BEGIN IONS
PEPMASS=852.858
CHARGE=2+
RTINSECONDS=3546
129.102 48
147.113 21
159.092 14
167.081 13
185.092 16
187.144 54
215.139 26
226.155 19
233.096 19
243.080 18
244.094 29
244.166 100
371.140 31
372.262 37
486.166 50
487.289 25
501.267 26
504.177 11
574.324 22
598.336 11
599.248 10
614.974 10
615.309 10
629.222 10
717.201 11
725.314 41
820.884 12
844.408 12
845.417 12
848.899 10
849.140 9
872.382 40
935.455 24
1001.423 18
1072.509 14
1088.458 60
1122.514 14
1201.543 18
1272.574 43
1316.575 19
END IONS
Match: EMQDLSEFC(+47.98)SDKPK (prob. 90%)
Molecular formula: C69H109N17O29S2 | Calculated monoisotopic mass: 1703.7019 Da | Matched intensity: 64% | Bonds covered: 11 of 13 | Protein: PAT complex subunit CCDC47 (CCDC47, Q96A33) | Residues the ladder does not order: E1-Q3
Annotation:
129.102 y1-H2O+
147.113 y1+
226.155 y2-H2O+
233.096 a2+
243.080 b2-H2O+
244.094 internal QD
244.166 y2+
371.140 b3-H2O+
372.262 y3+
486.166 b4-H2O+
487.289 y4+
504.177 b4+
574.324 y5+
599.248 b5-H2O+
725.314 y6+
872.382 y7+
1001.423 y8+
1088.458 y9+
1201.543 y10+
1316.575 y11+

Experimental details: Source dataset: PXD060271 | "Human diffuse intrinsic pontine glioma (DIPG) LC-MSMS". Sample origin: Homo sapiens. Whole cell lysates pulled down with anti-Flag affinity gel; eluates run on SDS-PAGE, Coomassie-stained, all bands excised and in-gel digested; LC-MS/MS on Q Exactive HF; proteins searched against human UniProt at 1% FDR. Sample details: material: cells; extract: anti-Flag immunoprecipitation. Digestion enzyme: trypsin. The mass spectrometer used was Q Exactive HF, with HCD as the fragmentation method.